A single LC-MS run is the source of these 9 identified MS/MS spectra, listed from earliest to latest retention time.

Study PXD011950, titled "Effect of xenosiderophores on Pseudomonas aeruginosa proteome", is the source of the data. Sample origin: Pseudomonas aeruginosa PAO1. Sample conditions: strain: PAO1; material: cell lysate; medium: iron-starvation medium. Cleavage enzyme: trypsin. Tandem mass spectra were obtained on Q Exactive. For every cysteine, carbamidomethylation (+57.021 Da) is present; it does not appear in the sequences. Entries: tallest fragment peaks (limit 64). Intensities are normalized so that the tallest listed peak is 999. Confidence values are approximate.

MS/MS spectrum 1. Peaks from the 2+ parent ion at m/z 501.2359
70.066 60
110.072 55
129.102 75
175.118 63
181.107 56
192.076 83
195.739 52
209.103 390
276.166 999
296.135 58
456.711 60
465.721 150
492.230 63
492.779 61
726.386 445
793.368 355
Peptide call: AHSLDDSTR
Confidence in the match: confident, 98%
Other contenders: none
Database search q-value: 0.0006
Species: Pseudomonas aeruginosa
Marked peaks:
110.072 immonium H
175.118 y1
181.107 a2
209.103 b2
276.166 y2
296.135 b3
456.711 y8-H2O++
465.721 y8++
492.230 precursor-H2O++
793.368 y7

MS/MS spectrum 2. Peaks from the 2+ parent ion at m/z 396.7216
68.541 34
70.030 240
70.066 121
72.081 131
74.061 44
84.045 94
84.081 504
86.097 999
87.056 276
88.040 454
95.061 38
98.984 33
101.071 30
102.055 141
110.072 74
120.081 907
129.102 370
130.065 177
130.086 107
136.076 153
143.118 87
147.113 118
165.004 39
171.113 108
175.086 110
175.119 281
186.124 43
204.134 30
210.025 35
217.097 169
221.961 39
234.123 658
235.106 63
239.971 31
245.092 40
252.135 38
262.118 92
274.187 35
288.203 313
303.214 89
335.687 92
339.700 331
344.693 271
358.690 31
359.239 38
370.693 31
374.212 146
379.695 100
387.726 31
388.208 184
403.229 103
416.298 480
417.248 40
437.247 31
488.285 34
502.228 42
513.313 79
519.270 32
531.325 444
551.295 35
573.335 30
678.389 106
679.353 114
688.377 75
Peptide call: LGANYVR
Confidence in the match: confident, 98%
Other contenders: none
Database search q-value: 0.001
Species: Pseudomonas aeruginosa
Marked peaks:
72.081 immonium V
86.097 immonium L/I
87.056 immonium N
136.076 immonium Y
143.118 a2
171.113 b2
175.119 y1
274.187 y2
388.208 precursor-NH3++
437.247 y3
502.228 b5-NH3
551.295 y4
679.353 y6

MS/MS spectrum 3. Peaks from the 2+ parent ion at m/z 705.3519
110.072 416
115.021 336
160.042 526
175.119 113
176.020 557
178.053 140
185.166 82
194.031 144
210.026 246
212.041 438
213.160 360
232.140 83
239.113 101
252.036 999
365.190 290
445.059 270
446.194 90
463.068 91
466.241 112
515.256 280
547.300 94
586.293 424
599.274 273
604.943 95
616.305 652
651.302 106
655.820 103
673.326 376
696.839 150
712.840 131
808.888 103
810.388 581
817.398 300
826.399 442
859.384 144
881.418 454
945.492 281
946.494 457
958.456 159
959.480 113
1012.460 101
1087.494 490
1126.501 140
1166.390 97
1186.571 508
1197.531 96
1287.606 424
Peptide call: VLANMAHSPQEGR
Confidence in the match: confident, 99%
Other contenders: none
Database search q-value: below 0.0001
Species: Pseudomonas aeruginosa
Marked peaks:
110.072 immonium H
175.119 y1
185.166 a2
213.160 b2
232.140 y2
586.293 y5
599.274 y11++
655.820 y12++
673.326 y6
696.839 precursor-NH3++
810.388 y7
881.418 y8
1012.460 y9
1126.501 y10
1197.531 y11

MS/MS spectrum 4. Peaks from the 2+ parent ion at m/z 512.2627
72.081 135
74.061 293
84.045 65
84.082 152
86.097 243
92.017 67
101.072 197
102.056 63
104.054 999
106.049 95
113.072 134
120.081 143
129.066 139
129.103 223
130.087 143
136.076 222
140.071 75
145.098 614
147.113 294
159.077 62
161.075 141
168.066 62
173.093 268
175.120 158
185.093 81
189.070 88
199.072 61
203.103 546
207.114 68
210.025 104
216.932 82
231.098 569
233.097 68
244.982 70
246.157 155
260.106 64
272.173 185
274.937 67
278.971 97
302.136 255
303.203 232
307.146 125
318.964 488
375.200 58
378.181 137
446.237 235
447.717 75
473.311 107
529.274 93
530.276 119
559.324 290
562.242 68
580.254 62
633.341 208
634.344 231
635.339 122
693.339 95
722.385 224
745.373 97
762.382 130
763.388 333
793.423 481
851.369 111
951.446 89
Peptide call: TEAYLAEAR
Confidence in the match: probable, 90%
Other contenders: none
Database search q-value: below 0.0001
Species: Pseudomonas aeruginosa
Marked peaks:
74.061 a1
84.045 immonium E-H2O
86.097 immonium L/I
102.056 immonium E
136.076 immonium Y
175.120 y1
203.103 a2
231.098 b2
246.157 y2
302.136 b3
375.200 y3
446.237 y4
559.324 y5
722.385 y6
793.423 y7
Further peaks fit a co-eluting peptide: AGMECGIGVK, charge 2, m/z 511.25; its peaks: b2 129.066, y1 147.113, b3 260.106, y3 303.203, y5 473.311, y6 633.341, y7 762.382

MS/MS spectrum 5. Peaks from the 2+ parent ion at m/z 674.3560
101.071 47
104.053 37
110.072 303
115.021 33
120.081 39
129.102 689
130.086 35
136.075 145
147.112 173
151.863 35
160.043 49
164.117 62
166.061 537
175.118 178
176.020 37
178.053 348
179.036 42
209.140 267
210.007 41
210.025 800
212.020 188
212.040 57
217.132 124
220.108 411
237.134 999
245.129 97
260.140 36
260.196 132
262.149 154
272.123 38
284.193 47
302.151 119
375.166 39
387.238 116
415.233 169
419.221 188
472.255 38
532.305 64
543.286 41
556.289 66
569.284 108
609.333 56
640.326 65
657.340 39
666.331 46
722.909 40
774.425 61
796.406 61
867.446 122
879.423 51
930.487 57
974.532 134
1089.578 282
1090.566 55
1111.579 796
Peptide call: VHPFAGVAYATSK
Confidence in the match: confident, 99%
Other contenders: none
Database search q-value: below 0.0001
Species: Pseudomonas aeruginosa
Marked peaks:
110.072 immonium H
120.081 immonium F
129.102 y1-H2O
130.086 y1-NH3
136.075 immonium Y
147.112 y1
209.140 a2
237.134 b2
472.255 internal PFAGV
543.286 internal PFAGVA
556.289 y11++
569.284 y5
640.326 y6
796.406 y8
867.446 y9
1111.579 y11

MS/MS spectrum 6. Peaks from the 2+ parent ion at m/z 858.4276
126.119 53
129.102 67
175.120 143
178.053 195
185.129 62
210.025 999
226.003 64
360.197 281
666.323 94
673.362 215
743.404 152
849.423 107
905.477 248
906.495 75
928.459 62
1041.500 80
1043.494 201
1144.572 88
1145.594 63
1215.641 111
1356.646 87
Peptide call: ALAELCGGRDALEQGR
Confidence in the match: probable, 90%
Other contenders: none
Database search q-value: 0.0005
Species: Pseudomonas aeruginosa
Marked peaks:
175.120 y1
185.129 b2
360.197 y3
666.323 y12++
673.362 y6
849.423 precursor-H2O++
928.459 b9
1041.500 y10-NH3
1043.494 b10
1356.646 b13

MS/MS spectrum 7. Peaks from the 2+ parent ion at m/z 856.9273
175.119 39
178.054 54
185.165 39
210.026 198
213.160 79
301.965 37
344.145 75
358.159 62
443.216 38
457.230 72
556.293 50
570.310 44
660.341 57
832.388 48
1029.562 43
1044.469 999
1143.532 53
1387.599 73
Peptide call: VLIDEVPDGDAGQTQR
Confidence in the match: probable, 90%
Other contenders: none
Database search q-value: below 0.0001
Species: Pseudomonas aeruginosa
Marked peaks:
175.119 y1
185.165 a2
213.160 b2
344.145 internal DEV
358.159 internal IDE
457.230 internal IDEV
570.310 b5
660.341 y6
832.388 y8
1044.469 y10
1143.532 y11
1387.599 y13

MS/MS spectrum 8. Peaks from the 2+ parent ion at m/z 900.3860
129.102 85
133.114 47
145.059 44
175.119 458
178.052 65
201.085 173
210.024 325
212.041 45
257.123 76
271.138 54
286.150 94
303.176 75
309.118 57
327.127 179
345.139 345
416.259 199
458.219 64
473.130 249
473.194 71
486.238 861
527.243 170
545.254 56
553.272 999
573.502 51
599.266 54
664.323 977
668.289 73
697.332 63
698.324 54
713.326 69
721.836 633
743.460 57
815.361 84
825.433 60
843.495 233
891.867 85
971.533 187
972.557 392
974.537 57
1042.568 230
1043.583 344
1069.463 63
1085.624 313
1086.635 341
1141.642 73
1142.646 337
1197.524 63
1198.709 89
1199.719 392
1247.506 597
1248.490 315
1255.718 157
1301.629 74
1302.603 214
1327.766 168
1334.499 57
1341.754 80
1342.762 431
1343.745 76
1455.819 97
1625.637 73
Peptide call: [Gln->pyro-Glu]-QMDDLQDRFDSYQR
Confidence in the match: confident, 99%
Other contenders: none
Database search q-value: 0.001
Species: Pseudomonas aeruginosa
Marked peaks:
175.119 y1
286.150 y2-NH3
303.176 y2
473.130 b4
486.238 y7++
553.272 y4
599.266 y9-NH3++
664.323 y10++
668.289 y5
713.326 y11-NH3++
721.836 y11++
815.361 y6
891.867 precursor-NH3++
1069.463 y8-NH3
1197.524 y9-NH3
1247.506 b10
1625.637 b13

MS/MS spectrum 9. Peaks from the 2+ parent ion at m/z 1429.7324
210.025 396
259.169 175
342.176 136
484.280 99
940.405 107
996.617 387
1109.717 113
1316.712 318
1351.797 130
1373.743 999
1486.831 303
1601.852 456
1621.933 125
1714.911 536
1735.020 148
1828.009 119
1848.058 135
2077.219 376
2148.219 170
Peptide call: AIAEVADDDMILDIGPQTAAQFAELLK
Confidence in the match: probable, 90%
Other contenders: none
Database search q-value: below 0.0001
Species: Pseudomonas aeruginosa
Marked peaks:
484.280 b5
1316.712 y12
1373.743 y13
1486.831 y14
1601.852 y15
1714.911 y16
1828.009 y17